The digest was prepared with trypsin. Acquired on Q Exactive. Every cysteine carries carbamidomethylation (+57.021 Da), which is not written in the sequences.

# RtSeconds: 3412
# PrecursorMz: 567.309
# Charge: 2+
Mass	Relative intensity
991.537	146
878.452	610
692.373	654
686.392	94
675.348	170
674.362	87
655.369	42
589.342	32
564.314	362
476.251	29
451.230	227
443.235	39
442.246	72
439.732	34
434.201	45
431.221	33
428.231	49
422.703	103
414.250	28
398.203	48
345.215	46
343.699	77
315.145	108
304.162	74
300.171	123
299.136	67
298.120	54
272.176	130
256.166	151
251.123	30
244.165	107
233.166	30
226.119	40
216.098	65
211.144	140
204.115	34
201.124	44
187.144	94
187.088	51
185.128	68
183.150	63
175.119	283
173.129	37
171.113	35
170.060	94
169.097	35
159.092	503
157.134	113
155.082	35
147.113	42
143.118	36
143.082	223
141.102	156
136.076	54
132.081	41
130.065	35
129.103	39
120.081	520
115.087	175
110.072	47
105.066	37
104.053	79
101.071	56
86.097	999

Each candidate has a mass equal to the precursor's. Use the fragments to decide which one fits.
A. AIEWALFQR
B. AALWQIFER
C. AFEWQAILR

B. Tally of matched b and y ions: 2 for A, 11 for B and 1 for C.

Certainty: near certain, 99%
Annotation:
175.119  y1
304.162  y2
451.230  y3
564.314  y4
692.373  y5
878.452  y6
439.732  y6 2+
991.537  y7
143.082  b2
256.166  b3
442.246  b4
434.201  y3-NH3
674.362  y5-H2O
675.348  y5-NH3
431.221  y6-NH3 2+
115.087  a2
414.250  a4
157.134  AL-CO internal
185.128  AL internal
272.176  LW-CO internal
300.171  LW internal
315.145  WQ internal
428.231  LWQ internal
86.097  immonium L/I
101.071  immonium Q
120.081  immonium F
159.092  immonium W